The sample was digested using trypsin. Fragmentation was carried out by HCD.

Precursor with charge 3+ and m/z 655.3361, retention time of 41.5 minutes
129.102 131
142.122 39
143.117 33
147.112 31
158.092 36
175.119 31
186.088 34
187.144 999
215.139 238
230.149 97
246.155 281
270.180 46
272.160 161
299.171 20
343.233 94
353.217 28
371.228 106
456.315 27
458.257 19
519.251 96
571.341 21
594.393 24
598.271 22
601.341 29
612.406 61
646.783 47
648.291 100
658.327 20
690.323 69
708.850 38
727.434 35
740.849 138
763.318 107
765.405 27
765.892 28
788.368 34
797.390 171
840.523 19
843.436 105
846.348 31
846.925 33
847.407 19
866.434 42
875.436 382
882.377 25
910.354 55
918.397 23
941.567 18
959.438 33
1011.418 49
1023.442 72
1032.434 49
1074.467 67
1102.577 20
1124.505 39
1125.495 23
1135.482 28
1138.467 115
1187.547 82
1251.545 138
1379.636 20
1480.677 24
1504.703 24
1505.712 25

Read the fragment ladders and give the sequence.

A precursor at m/z 655.3361 with charge 3+ means a neutral mass of 1962.986 Da.

Starting from water plus a proton (19.018), the y series reads from the C-terminus:
y1 175.119: +156.101 = R
y2 246.155: +71.036 = A
y? 519.251: +273.096 = a gap consistent with C(+57.02) + L/I, or S + W
y? 648.291: +129.040 = E
y? 763.318: +115.027 = D
y? 910.354: +147.036 = M(+15.99)
y? 1023.442: +113.088 = L/I
y? 1138.467: +115.025 = D
y? 1251.545: +113.078 = L/I
y? 1379.636: +128.091 = K
y? 1480.677: +101.041 = T
Delta (MH+ - last y): 483.32 = residues not identified by this step

From a start of one proton (1.007), the b ions read from the N-terminal end:
b2 215.139: +214.132 = a gap consistent with L/I + T
b3 272.160: +57.021 = G
b4 371.228: +99.068 = V
b? 941.567: +570.339 = residues not identified by this step

Joining the ladders at b 371.228 and y 1480.677: 113.10 = L/I

Together the steps give <214.132>GVLTKLDLM(ox)DE<273.096>AR, with each open stretch written as its mass. Read L as L or I.

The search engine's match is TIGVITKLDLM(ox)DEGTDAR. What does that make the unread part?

TI accounts for the 214.132 gap (calc. 214.132).
GTD accounts for the 273.096 gap (calc. 273.096).
Peptide mass: 1962.993 Da (calculated).

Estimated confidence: very high, 99%
Explained peaks:
y1-NH3	158.092
y1	175.119
a2	187.144
b2	215.139
TK internal	230.149
y2	246.155
IGV internal	270.180
b3	272.160
a4	343.233
b4-H2O	353.217
b4	371.228
ITKL internal	456.315
TKLD internal	458.257
y5	519.251
b11^2	601.341
y6	648.291
y12-CH4SO^2	658.327
y12^2	690.323
y13-CH4SO^2	708.850
y13^2	740.849
y7	763.318
y14^2	797.390
y16-CH4SO^2	843.436
y15^2	846.925
y16-H2O^2	866.434
y16^2	875.436
y8	910.354
b9	941.567
y9-CH4SO	959.438
y9	1023.442
y10-CH4SO	1074.467
y10	1138.467
y11-CH4SO	1187.547
y11	1251.545
y12	1379.636
y13	1480.677